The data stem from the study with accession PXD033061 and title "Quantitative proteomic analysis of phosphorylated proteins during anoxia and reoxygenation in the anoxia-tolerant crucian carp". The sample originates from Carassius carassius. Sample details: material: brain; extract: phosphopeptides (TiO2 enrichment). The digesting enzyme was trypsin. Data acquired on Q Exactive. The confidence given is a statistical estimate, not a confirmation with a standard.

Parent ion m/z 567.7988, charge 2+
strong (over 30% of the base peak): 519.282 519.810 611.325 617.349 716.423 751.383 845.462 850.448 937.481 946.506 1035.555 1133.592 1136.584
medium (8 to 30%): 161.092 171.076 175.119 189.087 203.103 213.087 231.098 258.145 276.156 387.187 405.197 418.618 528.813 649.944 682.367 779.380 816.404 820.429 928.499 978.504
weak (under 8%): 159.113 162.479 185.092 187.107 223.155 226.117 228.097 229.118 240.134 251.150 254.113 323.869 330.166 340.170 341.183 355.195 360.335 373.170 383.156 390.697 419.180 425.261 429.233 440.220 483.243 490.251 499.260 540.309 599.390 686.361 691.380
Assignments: y2 = 276.16; y3 = 405.20; y5 = 617.35; y6 = 716.42; y7 = 845.46; y8 = 946.51; b2 = 189.09; b4 = 419.18; y2-H2O = 258.15; y3-H2O = 387.19; y8-H2O = 928.50; b2-H2O = 171.08; a2 = 161.09; int(TE-CO) = 203.10; int(TE-H2O) = 213.09; int(EV) = 229.12; int(TE) = 231.10; int(TEV) = 330.17; int(TEVV) = 429.23
Possible peptides:
#1 TSTEVVLEEK - near certain
Mods: none
Formula: C48H83N11O20
Calculated mass: 1133.5816 Da
Share of listed intensity explained: 46%
From protein: LOW QUALITY PROTEIN: A-kinase anchor protein 12b (akap12b, A0A6P6RMI2)
Observed mass: 1133.583 Da
Order not fixed by the main ion series: T1-S2, V6-L7, E9-K10